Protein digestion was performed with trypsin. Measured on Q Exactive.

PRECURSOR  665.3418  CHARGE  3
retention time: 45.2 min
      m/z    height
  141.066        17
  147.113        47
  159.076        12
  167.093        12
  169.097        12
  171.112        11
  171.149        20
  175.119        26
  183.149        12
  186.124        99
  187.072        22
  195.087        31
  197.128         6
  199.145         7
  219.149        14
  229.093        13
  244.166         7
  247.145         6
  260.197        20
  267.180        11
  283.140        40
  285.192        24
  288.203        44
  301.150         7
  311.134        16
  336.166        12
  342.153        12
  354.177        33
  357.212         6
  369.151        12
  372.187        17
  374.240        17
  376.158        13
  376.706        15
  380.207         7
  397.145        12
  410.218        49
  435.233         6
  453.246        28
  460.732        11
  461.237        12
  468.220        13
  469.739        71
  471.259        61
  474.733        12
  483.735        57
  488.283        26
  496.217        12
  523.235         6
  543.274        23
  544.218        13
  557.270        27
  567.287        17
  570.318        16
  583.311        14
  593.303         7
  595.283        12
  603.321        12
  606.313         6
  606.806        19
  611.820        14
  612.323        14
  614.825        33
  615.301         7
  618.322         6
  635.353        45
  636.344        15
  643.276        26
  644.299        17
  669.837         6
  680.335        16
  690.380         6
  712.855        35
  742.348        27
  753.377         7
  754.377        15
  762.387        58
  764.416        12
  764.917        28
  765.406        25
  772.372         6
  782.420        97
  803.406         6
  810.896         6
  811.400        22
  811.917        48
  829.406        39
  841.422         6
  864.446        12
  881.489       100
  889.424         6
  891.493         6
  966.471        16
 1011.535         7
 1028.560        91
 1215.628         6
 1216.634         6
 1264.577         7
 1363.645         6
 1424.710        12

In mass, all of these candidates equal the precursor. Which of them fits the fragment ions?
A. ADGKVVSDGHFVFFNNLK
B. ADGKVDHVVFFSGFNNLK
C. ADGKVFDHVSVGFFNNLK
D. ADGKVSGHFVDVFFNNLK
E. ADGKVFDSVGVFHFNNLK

A fits best. Counting the matched b and y ions gives 26 for A, 15 for B, 15 for C, 17 for D and 14 for E.

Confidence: high, 99%
Fragment assignments: 147.11 -> y1 | 260.20 -> y2 | 374.24 -> y3 | 488.28 -> y4 | 635.35 -> y5 | 782.42 -> y6 | 881.49 -> y7 | 1028.56 -> y8 | 583.31 -> y9²⁺ | 611.82 -> y10²⁺ | 1424.71 -> y12 | 712.86 -> y12²⁺ | 762.39 -> y13²⁺ | 811.92 -> y14²⁺ | 603.32 -> y16³⁺ | 187.07 -> b2 | 372.19 -> b4 | 471.26 -> b5 | 570.32 -> b6 | 772.37 -> b8 | 829.41 -> b9 | 966.47 -> b10 | 483.74 -> b10²⁺ | 557.27 -> b11²⁺ | 606.81 -> b12²⁺ | 680.34 -> b13²⁺ | 810.90 -> b15²⁺ | 357.21 -> y3-NH3 | 618.32 -> y5-NH3 | 1011.54 -> y8-NH3 | 753.38 -> y13-H2O²⁺ | 803.41 -> y14-NH3²⁺ | 354.18 -> b4-H2O | 453.25 -> b5-H2O | 754.38 -> b8-H2O | 811.40 -> b9-H2O | 474.73 -> b10-H2O²⁺ | 159.08 -> a2 | 167.09 -> int(GH-CO) | 171.15 -> int(VV-CO) | 186.12 -> int(GK) | 195.09 -> int(GH) | 199.15 -> int(VV) | 219.15 -> int(FV-CO) | 229.09 -> int(NN) | 247.15 -> int(FV) | 285.19 -> int(GKV) | 301.15 -> int(DGK) | 397.15 -> int(SDGH) | 612.32 -> y10²⁺ iso1